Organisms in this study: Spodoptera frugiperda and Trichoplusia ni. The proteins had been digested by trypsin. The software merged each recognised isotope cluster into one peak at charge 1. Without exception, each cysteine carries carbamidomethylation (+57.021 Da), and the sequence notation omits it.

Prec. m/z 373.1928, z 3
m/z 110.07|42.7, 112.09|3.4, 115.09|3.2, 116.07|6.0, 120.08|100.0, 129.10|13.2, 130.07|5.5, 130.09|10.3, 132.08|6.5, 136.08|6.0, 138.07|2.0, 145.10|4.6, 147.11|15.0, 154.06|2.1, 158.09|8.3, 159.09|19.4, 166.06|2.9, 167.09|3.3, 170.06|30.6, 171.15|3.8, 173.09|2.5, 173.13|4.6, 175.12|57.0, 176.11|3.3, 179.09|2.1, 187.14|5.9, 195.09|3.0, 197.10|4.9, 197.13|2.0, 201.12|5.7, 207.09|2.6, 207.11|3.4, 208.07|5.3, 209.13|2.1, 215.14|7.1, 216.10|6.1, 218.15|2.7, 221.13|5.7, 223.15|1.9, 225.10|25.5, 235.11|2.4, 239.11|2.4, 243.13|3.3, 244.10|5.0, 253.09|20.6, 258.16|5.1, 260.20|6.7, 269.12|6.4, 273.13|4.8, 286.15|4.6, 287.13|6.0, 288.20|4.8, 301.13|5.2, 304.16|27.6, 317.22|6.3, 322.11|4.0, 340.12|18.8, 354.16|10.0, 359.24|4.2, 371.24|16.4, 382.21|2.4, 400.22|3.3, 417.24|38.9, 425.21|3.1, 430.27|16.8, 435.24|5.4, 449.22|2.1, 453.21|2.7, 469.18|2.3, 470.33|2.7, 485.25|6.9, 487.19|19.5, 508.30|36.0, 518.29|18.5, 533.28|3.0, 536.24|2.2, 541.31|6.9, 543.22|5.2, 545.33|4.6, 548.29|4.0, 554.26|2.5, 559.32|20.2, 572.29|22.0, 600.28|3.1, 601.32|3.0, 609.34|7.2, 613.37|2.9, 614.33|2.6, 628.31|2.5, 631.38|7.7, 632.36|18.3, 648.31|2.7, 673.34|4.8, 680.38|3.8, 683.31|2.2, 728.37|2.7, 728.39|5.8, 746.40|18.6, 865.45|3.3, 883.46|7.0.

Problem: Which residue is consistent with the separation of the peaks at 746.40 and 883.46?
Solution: That is a gap of 137.06, so it matches histidine (H) (residue mass 137.06).

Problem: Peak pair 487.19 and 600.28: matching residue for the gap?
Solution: Delta = 113.09; match: leucine or isoleucine (L/I) (residue mass 113.08).

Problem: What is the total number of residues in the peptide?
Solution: A total of 9 residues.

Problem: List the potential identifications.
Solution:
#1 FSHDLTLER [near certain, 99%]

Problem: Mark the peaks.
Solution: 110.07 = imm H; 112.09 = imm R-NH3; 120.08 = imm F; 158.09 = y1-NH3; 175.12 = y1; 187.14 = internal LT-CO; 197.10 = internal SH-CO; 197.13 = internal LT-H2O; 207.09 = internal SH-H2O; 207.11 = a2; 209.13 = y3 2+; 215.14 = internal LT; 225.10 = internal SH; 235.11 = b2; 243.13 = internal LE; 244.10 = b4 2+; 253.09 = internal HD; 286.15 = y2-H2O; 287.13 = y2-NH3; 304.16 = y2; 322.11 = internal SHD-H2O; 340.12 = internal SHD; 354.16 = b3-H2O; 400.22 = y3-NH3; 417.24 = y3; 453.21 = internal SHDL; 469.18 = b4-H2O; 487.19 = b4; 518.29 = y4; 600.28 = b5; 613.37 = y5-H2O; 631.38 = y5; 683.31 = b6-H2O; 728.39 = y6-H2O; 746.40 = y6; 865.45 = y7-H2O; 883.46 = y7

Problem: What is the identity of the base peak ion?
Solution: That peak, m/z 120.08, is imm F: the immonium ion of phenylalanine.

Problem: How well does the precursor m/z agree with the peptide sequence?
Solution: +0.2 ppm, based on a calculated m/z of 373.1927.